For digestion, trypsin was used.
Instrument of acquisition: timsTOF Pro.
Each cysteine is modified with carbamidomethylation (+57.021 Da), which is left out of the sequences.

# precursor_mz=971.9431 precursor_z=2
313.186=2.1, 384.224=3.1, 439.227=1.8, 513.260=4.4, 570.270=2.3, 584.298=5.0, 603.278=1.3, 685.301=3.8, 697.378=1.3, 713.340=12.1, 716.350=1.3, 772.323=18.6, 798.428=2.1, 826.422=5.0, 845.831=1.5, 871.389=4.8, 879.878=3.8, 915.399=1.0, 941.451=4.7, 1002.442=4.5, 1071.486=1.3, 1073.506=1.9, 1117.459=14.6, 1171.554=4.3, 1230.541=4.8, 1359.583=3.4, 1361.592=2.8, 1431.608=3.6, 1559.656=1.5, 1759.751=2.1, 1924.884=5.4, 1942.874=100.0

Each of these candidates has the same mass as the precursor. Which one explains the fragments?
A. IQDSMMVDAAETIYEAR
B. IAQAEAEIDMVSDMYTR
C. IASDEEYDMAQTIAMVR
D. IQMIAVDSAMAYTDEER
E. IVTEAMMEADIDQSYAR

Option B: IAQAEAEIDMVSDMYTR.

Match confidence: 0.99
Fragment matches:
b(3) 313.186
b(4) 384.224
y(3) 439.227
b(5) 513.260
y(4) 570.270
b(6) 584.298
y(5) 685.301
b(7) 713.340
y(6) 772.323
a(8) 798.428
b(8) 826.422
y(7) 871.389
y(15)^2 879.878
y(16)^2 915.399
b(9) 941.451
y(8) 1002.442
y(9) 1117.459
b(11) 1171.554
y(10) 1230.541
y(11) 1359.583
y(13) 1559.656
precursor 1942.874